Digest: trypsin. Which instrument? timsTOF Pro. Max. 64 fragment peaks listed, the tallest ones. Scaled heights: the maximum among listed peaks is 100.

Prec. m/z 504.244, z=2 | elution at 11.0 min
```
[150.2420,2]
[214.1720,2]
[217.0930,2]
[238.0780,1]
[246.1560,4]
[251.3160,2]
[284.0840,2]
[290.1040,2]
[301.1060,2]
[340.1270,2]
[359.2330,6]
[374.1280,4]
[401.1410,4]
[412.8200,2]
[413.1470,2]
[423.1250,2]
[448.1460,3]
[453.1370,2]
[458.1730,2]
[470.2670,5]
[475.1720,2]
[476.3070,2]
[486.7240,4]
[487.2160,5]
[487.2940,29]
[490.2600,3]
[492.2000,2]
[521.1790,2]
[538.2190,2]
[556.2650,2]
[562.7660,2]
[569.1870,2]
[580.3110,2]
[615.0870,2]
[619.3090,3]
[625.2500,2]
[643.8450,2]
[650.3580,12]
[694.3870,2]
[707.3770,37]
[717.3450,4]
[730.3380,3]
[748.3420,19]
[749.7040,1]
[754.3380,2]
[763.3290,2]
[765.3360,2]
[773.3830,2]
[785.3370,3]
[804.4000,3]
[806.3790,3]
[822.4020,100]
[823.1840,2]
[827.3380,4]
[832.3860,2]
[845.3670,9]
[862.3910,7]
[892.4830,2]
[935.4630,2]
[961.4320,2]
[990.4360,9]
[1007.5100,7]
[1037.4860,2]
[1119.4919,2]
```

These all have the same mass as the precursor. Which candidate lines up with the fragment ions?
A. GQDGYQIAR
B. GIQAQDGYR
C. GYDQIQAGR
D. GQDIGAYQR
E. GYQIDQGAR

A
b and y ions that find a matching peak: 6 for A, 0 for B, 0 for C, 2 for D and 1 for E.

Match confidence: 99%
Assignments:
246.1560	y2
359.2330	y3
487.2940	y4
650.3580	y5
707.3770	y6
822.4020	y7
470.2670	y4-NH3
804.4000	y7-H2O
284.0840	b3-NH3
340.1270	b4-H2O